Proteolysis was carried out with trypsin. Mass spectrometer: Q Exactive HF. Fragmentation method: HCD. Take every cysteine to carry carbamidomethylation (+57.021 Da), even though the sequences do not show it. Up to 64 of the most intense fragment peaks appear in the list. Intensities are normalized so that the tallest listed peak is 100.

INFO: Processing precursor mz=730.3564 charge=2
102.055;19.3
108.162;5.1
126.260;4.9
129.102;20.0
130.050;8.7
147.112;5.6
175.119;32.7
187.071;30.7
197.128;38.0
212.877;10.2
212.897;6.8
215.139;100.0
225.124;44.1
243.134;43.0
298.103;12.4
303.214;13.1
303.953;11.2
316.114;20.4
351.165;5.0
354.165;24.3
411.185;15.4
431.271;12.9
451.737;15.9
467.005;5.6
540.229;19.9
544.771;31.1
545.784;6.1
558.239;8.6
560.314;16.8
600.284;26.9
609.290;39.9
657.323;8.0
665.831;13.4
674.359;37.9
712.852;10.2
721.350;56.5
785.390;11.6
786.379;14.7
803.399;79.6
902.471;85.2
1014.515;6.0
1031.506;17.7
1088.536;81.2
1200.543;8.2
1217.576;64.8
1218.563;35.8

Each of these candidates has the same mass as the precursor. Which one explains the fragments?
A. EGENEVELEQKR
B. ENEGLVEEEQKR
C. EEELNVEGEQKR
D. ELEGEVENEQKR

ELEGEVENEQKR (D).

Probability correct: 99%
Marked peaks: 102.055 [a1], 175.119 [y1], 187.071 [internal-EG], 215.139 [a2], 225.124 [b2-H2O], 243.134 [b2], 298.103 [internal-EGE-H2O], 303.214 [y2], 316.114 [internal-EGE], 354.165 [b3-H2O], 411.185 [b4-H2O], 431.271 [y3], 451.737 [y7^2], 540.229 [b5-H2O], 544.771 [y9^2], 558.239 [b5], 560.314 [y4], 600.284 [y10-H2O^2], 609.290 [y10^2], 657.323 [y5-NH3], 665.831 [y11^2], 674.359 [y5], 721.350 [precursor-H2O^2], 785.390 [y6-H2O], 786.379 [y6-NH3], 803.399 [y6], 902.471 [y7], 1031.506 [y8], 1088.536 [y9], 1200.543 [y10-NH3], 1217.576 [y10]